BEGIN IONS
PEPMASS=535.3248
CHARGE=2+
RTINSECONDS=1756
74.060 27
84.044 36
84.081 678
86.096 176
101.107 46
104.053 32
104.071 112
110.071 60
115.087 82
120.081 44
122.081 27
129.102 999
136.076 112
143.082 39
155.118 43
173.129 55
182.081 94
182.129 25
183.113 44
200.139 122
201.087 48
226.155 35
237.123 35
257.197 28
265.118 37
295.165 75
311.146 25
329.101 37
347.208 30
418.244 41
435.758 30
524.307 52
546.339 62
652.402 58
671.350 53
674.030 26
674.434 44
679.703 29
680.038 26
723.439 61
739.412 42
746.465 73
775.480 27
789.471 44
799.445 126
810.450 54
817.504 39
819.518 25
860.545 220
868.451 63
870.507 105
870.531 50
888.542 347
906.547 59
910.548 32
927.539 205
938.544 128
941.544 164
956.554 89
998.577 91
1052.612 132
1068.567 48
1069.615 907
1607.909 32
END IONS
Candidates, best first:
1. KAFAKKTYL: 0.99
Modifications: none | Molecular formula: C52H84N12O12 | Calculated monoisotopic mass: 1068.6332 Da | Precursor mass error: +1.8 ppm | Taxon: Homo sapiens | Order not shown by the fragments: none
Peak labels: imm T 74.06 | imm K-NH3 84.08 | imm L/I 86.10 | a1 101.11 | imm F 120.08 | imm Y 136.08 | b2-H2O 182.13 | b2-NH3 183.11 | b2 200.14 | y2 295.17 | b3 347.21 | b4 418.24 | y7^2 435.76 | y4 524.31 | b5 546.34 | y5 652.40 | b6 674.43 | y6 723.44 | b7 775.48 | y7 870.51 | a8 910.55 | b8 938.54 | y8 941.54
Probable co-eluting peptide: AAKKRFSVY/2 at m/z 535.31, with b2 143.08 | y1 182.08 | y5 671.35 | b7 789.47 | y6 799.45 | b8 888.54 | y7 927.54 | y8 998.58

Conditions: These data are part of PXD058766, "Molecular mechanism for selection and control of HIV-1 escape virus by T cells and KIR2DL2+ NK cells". Species in the dataset: Homo sapiens and Human immunodeficiency virus 1. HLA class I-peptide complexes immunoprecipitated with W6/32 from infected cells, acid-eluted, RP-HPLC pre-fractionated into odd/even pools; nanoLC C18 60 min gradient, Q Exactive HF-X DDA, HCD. The sample: strain: CD4.221-C*12:02; material: B lymphoblastoid cells; treatment: HIV-1 NL4-3 PolV472A infection; genotype: virus Pol V472A mutant; time: 3 days post infection; extract: HLA class I peptides (W6/32 immunoprecipitation); fraction: odd fraction pool. No protease was used to prepare these peptides.